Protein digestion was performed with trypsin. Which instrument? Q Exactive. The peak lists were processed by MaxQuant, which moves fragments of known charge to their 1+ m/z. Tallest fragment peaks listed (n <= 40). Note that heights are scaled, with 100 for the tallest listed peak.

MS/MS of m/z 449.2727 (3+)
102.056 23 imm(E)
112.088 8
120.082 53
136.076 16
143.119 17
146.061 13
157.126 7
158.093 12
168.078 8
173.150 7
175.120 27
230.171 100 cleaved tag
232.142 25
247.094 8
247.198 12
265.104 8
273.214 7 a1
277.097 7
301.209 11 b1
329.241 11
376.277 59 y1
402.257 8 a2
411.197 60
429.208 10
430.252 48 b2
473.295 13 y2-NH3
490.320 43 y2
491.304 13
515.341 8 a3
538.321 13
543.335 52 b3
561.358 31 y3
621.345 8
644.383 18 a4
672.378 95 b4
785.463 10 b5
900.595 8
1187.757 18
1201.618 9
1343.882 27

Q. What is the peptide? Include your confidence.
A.
#1 [TMT6plex]-AELELANK[TMT6plex] [secure]

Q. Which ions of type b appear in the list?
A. b1, b2, b3, b4 and b5.

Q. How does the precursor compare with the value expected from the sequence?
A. The expected m/z is 449.2746, making the error -4.1 ppm.

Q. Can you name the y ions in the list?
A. y1, y2 and y3.